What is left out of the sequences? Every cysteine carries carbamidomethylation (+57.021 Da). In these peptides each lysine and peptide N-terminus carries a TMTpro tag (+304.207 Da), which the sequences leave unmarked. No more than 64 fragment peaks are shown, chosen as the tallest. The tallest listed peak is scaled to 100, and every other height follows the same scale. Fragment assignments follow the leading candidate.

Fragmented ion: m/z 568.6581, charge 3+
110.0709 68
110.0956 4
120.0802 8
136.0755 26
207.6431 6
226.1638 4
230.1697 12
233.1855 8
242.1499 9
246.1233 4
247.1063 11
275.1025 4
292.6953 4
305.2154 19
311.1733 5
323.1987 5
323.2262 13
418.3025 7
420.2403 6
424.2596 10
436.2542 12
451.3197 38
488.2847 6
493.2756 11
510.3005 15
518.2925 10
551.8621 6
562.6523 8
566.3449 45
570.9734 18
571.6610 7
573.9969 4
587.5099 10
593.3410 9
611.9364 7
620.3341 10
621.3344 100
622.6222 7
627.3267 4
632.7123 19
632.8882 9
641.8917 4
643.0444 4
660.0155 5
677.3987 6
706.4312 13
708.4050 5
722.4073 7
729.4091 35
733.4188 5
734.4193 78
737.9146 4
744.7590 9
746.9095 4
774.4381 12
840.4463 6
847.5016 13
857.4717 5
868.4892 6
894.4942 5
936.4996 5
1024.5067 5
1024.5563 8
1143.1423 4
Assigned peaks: 451.3197 (y1); 226.1638 (y1++); 566.3449 (y2); 729.4091 (y3); 857.4717 (y4); 436.2542 (b1); 493.2756 (b2); 621.3344 (b3); 734.4193 (b4); 847.5016 (b5); 840.4463 (y4-NH3); 593.3410 (a3); 562.6523 (precursor-H2O+++); 242.1499 (int. QI); 136.0755 (Imm-Y); 305.2154 (intact tag)
Leading candidate: MGQIIQYDK
ID confidence: almost certain
PTMs: only the fixed ones; Chemical formula: C64[13C]14H128N14[15N]4O21S; Theoretical neutral mass: 1702.9573 Da; Cleavages seen: 8 of 8; Protein's organism: Homo sapiens; Residues whose order the peaks leave open: none

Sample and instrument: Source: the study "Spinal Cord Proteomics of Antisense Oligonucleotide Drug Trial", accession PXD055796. In terms of species, the sample is from Homo sapiens. Sample conditions: run type: fraction series; material: spinal cord tissue; extract: high-pH reversed-phase peptide fraction; fraction: 06. Digest: trypsin. Acquired on Orbitrap Astral with HCD.